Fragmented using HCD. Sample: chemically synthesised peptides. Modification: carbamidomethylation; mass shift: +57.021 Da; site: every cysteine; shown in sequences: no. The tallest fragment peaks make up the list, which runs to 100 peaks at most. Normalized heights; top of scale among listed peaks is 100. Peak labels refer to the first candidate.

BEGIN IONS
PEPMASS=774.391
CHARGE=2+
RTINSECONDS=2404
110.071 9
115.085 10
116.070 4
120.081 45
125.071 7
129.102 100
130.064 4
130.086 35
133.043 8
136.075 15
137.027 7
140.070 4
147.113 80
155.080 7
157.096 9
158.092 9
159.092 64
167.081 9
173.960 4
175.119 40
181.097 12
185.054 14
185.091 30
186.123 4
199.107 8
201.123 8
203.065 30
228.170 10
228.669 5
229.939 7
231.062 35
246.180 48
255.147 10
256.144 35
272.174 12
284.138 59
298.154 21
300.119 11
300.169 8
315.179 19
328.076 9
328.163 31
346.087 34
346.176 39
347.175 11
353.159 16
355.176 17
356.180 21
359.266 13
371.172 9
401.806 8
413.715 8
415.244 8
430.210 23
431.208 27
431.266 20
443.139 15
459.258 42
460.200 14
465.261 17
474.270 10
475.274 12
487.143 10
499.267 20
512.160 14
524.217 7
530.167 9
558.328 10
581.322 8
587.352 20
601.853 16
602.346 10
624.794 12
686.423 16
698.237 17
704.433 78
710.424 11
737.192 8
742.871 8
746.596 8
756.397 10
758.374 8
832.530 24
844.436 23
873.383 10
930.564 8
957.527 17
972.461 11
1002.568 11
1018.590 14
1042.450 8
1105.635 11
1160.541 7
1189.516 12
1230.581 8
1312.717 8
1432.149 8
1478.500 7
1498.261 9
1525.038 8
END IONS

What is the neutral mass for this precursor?
1546.767 Da, found by subtracting 1.00728 from the m/z and multiplying the difference by 2.

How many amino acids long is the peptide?
The peptide is 13 residues long.

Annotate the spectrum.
{"y1 +K": 147.113, "y2 +V": 246.180, "y3 +I": 359.266, "y6 +PTF": 704.433, "y7 +K": 832.530, "y8 +W": 1018.590, "y9 +S": 1105.635, "y10²⁺ +P": 601.853, "b2 +DD": 231.062, "b3 +D": 346.087, "b4 +P": 443.139, "b5 +S": 530.167, "b9": 1042.450, "b10 +F": 1189.516, "y1-H2O": 129.102, "y1-NH3": 130.086, "y2-H2O": 228.170, "y6-H2O": 686.423, "b3-H2O": 328.076, "b5-H2O": 512.160, "b6-H2O": 698.237, "a2": 203.065, "DPS internal": 300.119, "PTF-H2O internal": 328.163, "PTF internal": 346.176, "PSW-H2O internal": 353.159, "PSW internal": 371.172, "PTFI internal": 459.258, "KPTF internal": 474.270, "PSWK internal": 499.267, "PTFIV internal": 558.328, "Imm-F": 120.081, "Imm-W": 159.092}

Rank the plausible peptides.
DDDPSWKPTFIVK
Reliability: 0.99

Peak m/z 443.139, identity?
It is b4 at m/z 443.139: the first 4 residues (DDDP), charge 1+.

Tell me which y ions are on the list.
y1, y2, y3, y6, y7, y8, y9 and y10.

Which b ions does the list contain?
b2, b3, b4, b5, b9 and b10.